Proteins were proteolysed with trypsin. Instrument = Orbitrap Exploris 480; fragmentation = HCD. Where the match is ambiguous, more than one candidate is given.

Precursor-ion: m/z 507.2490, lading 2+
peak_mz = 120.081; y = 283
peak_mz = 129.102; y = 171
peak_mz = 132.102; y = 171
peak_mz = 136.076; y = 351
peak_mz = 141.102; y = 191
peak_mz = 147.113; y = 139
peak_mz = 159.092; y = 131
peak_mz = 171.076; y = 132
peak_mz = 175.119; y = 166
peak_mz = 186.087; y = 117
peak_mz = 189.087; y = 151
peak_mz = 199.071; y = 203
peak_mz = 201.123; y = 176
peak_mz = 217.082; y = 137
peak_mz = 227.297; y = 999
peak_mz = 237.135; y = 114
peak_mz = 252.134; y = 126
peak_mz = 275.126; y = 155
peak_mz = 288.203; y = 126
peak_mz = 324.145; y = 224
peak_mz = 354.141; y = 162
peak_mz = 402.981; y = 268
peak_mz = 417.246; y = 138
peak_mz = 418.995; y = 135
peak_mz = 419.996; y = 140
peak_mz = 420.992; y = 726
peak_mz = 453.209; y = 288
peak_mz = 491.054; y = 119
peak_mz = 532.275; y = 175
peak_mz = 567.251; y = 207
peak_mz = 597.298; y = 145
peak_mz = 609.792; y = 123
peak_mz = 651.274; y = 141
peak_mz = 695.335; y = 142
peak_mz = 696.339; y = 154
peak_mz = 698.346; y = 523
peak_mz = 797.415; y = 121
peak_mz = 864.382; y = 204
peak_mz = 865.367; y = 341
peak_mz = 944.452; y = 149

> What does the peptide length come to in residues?
Length: 9 residues.

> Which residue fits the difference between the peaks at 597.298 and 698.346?
Delta = 101.048; match: threonine (T) (residue mass 101.048).

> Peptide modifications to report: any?
Negative.

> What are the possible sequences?
ESVTDHVNL
Assignment confidence: almost certain

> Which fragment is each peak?
  132.102 y1
  189.087 a2
  199.071 b2-H2O
  217.082 b2
  354.141 int. TDH
  453.209 int. VTDH
  597.298 y5
  651.274 b6-H2O
  698.346 y6
  797.415 y7
  864.382 b8-H2O
  865.367 b8-NH3

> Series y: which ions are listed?
y1, y5, y6 and y7.

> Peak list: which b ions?
b2.